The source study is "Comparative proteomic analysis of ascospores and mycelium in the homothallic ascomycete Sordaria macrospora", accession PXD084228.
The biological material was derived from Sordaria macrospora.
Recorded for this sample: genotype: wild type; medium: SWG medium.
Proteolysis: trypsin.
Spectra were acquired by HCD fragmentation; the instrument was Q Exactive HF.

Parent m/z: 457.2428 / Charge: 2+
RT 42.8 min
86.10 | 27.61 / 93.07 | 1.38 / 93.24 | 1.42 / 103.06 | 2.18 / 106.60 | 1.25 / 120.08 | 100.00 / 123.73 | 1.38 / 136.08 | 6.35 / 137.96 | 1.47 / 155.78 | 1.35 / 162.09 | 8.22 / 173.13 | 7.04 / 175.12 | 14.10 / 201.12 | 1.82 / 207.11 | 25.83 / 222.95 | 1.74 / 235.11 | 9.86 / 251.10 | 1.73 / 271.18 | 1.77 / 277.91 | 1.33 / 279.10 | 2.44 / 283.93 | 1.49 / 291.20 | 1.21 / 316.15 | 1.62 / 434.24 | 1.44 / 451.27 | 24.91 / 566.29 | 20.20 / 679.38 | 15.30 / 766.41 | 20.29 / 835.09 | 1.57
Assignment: FSIDYLR
Estimated probability: 0.99
Molecular formula: C43H64N10O12
Error: +0.6 ppm
Intensity explained: 92%
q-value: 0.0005
Observed mass: 912.471 Da
Order not shown by the fragments: Y5-L6
Fragment matches:
ion	m/z
L/I immonium	86.10
F immonium	120.08
Y immonium	136.08
int SI-CO	173.13
y1	175.12
int SI	201.12
a2	207.11
b2	235.11
int DY-CO	251.10
y2-NH3	271.18
int DY	279.10
int SID	316.15
y3-NH3	434.24
y3	451.27
y4	566.29
y5	679.38
y6	766.41